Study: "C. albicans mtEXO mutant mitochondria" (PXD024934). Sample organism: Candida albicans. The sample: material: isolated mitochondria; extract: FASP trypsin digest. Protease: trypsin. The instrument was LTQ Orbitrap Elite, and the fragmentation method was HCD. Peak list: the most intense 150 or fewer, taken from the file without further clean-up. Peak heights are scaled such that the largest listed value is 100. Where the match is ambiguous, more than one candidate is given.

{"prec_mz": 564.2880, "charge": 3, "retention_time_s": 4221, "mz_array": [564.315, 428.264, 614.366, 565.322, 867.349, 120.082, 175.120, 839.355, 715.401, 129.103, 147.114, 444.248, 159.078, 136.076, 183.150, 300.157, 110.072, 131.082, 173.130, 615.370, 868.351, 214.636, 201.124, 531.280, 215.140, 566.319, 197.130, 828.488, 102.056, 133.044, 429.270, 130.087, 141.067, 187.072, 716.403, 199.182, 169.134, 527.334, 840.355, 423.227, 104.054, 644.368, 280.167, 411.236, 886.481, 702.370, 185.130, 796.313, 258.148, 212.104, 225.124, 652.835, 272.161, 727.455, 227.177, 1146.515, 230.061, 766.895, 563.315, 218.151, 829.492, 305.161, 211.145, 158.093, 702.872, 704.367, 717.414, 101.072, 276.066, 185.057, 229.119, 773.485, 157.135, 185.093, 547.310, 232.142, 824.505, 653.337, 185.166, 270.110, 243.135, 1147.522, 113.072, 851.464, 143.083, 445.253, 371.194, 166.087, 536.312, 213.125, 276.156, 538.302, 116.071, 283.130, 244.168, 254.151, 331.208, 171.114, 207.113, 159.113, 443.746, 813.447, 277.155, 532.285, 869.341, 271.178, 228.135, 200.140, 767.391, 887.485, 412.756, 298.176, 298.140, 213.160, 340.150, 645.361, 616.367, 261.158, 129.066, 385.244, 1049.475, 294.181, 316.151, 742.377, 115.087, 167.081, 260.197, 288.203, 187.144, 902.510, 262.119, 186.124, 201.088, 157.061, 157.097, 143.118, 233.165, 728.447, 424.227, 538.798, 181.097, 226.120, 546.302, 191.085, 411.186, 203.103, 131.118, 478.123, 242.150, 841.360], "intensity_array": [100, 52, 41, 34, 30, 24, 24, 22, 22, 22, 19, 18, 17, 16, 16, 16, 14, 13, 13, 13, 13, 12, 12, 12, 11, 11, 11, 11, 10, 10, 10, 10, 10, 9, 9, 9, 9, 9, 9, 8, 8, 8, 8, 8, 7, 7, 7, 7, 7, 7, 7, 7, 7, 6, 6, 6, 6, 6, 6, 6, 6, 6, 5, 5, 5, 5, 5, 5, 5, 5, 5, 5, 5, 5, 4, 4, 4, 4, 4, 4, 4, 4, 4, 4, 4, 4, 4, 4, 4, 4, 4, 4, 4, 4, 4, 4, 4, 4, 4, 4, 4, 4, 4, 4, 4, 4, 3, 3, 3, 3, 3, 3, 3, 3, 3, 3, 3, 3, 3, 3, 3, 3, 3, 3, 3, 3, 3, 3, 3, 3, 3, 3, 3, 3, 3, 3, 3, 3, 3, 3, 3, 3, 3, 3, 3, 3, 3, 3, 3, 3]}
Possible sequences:
- GTEVNDTGAPISVPVGR, carrying a sodium ion in place of a proton (+21.982 Da) at an undetermined site	90%
Protein's organism: Candida albicans
Ions assigned: imm. E (102.056), a2 (131.082), b2-H2O (141.067), y1-NH3 (158.093), b2 (159.078), y1 (175.120), y4^2 (214.636), int. GAP (226.120), y2 (232.142), int. PVG (254.151), b3-H2O (270.110), int. PIS-H2O (280.167), int. PIS (298.176), y3 (331.208), y4-NH3 (411.236), y8^2 (412.756), y4 (428.264), y4 13C (429.270), y5 (527.334), y6 (614.366), y6 13C (615.370), y13^2 (652.835), y13^2 13C (653.337), y14^2 (702.370), y14^2 13C (702.872), y7 (727.455), y15^2 (766.895), y15^2 13C (767.391), b8 (796.313), y8 (824.505), a9 (839.355), a9 13C (840.355), a9 13C2 (841.360), b9 (867.349), b9 13C (868.351), b12-H2O (1146.515), b12-H2O 13C (1147.522)